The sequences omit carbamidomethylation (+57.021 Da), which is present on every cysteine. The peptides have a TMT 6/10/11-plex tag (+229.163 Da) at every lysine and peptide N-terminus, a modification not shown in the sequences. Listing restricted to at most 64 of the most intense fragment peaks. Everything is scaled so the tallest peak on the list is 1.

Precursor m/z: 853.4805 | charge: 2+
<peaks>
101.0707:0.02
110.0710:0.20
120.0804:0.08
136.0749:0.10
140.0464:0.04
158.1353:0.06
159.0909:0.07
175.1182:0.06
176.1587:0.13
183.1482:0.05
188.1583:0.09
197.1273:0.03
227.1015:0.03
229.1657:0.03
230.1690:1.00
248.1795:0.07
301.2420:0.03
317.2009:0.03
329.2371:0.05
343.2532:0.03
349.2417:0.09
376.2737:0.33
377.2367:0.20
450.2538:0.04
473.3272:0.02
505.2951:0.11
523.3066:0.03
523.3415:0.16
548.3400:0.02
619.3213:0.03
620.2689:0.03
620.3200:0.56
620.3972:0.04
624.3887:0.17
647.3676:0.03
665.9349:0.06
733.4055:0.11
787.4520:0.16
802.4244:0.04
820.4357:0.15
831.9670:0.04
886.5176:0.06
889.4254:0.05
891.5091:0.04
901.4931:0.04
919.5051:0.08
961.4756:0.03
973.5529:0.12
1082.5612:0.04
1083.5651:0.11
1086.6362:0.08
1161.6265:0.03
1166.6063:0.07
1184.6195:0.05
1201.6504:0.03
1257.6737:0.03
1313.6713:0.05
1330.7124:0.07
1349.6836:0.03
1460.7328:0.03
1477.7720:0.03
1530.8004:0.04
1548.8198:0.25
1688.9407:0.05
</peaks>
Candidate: FQDISVYTFK - secure
Modifications: only the fixed ones
Elemental formula: C76[13C]8H126N14[15N]2O21
Share of listed intensity explained: 63%
Backbone bonds with an ion: 9 of 9
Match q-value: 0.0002
Source protein: Uncharacterized protein (NEMVEDRAFT_v1g246686, A7SQ27)
Protein's organism: Nematostella vectensis
Neutral mass: 1704.946 Da
Peak annotations: imm. Q at 101.07 | imm. F at 120.08 | imm. Y at 136.07 | intact tag at 230.17 | a1 at 349.24 | y1 at 376.27 | b1 at 377.24 | b2 at 505.30 | y2 at 523.34 | b3 at 620.32 | y3 at 624.39 | b4 at 733.41 | y4 at 787.45 | b5-H2O at 802.42 | b5 at 820.44 | y5 at 886.52 | a6 at 891.51 | b6-H2O at 901.49 | b6 at 919.51 | y6 at 973.55 | b7 at 1082.56 | y7 at 1086.64 | y8 at 1201.65

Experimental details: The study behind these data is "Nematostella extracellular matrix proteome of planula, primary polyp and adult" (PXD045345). Sample species: Nematostella vectensis. Recorded for this sample: material: decellularized mesoglea (extracellular matrix). The proteins had been digested by trypsin. Source instrument: Q Exactive.